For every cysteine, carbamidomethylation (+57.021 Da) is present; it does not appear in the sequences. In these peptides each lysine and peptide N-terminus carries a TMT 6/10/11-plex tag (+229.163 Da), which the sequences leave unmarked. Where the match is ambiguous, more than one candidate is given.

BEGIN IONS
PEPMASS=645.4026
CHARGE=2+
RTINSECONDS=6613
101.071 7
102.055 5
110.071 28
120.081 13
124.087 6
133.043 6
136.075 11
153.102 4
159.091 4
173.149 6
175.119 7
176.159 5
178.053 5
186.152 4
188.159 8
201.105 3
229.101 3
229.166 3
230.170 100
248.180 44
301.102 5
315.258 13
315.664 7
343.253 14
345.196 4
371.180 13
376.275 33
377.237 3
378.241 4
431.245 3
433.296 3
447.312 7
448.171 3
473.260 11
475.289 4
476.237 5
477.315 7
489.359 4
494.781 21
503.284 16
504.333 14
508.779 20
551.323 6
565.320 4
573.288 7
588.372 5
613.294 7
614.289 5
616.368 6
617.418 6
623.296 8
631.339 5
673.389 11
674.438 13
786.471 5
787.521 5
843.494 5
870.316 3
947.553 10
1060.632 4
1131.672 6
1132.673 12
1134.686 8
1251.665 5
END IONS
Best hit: LCLGLGAK
Certainty: 99%
Calculated monoisotopic mass: 1288.7943 Da; Precursor mass error: -2.8 ppm; Explained intensity: 43%; Cleavages seen: 7 of 7; Source protein: Pleckstrin homology domain-containing family H member 3 (Plekhh3, Q8VCE9); Position in protein: 681-688; Species: Mus musculus; Neutral mass: 1288.791 Da
Interpreted peaks: tag ion (230.170), y1 (376.275), b2 (503.284), y3 (504.333), b1 (343.253), y5 (674.438), a1 (315.258), b4 (673.389), y7 (947.553), y2 (447.312), y4 (617.418), immonium C(cam) (133.043), b3 (616.368), y6 (787.521), b5 (786.471), a3 (588.372), b6 (843.494), a2 (475.289)

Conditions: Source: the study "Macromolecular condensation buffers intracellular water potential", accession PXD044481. The sample comes from Mus musculus. Sample details: material: primary lung fibroblasts; tmt channels: control, hypoosmotic, hyperosmotic, low temperature, high temperature (duplicates) mixed in one run. Peptides were produced with trypsin as the protease. Instrument: Q Exactive, HCD.